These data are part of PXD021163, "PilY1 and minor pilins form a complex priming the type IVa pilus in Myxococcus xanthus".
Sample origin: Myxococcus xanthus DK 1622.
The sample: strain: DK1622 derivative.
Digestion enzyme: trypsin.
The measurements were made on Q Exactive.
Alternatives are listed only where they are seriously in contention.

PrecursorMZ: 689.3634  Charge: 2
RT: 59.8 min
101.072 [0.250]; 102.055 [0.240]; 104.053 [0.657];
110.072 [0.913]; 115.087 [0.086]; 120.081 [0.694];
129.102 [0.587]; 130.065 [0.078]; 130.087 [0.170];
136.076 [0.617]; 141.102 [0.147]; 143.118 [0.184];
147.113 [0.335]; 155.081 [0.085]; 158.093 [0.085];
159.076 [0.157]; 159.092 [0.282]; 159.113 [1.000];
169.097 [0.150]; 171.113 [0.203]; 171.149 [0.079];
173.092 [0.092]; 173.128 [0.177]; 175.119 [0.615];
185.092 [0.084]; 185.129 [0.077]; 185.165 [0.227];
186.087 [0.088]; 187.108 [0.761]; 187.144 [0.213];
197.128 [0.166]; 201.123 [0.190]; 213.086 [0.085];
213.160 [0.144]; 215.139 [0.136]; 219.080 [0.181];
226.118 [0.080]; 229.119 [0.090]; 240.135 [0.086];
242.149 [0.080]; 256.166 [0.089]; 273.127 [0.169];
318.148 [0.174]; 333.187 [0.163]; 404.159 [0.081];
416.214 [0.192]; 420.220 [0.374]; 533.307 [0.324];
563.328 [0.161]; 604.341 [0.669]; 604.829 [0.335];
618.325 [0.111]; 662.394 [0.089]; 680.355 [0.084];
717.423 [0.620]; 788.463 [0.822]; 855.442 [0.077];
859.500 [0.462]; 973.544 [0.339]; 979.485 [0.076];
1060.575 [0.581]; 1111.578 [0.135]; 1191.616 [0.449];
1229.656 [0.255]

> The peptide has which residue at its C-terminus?
Residue: arginine (R).

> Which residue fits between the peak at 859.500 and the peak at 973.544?
The interval measures 114.044 and matches asparagine (N), residue mass 114.043.

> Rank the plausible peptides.
SVMSNAALALSTGR [very high, 99%]

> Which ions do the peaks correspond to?
159.113: a2+ | 788.463: y8+ | 187.108: b2+ | 604.341: y6+ | 104.053: immonium M | 717.423: y7+ | 175.119: y1+ | 1060.575: y11+ | 859.500: y9+ | 1191.616: y12+ | 420.220: y4+ | 973.544: y10+ | 533.307: y5+ | 201.123: LS internal | 219.080: MS internal | 173.128: LS-CO internal | 318.148: b3+ | 333.187: y3+ | 159.076: TG internal | 169.097: b2-H2O+ | 256.166: AAL internal | 186.087: NA internal | 158.093: y1-NH3+ | 680.355: parent-H2O++ | 404.159: MSNA internal | 185.129: AL internal

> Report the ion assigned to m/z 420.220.
m/z 420.220, ion y4+, the last 4 residues (STGR), charge 1+.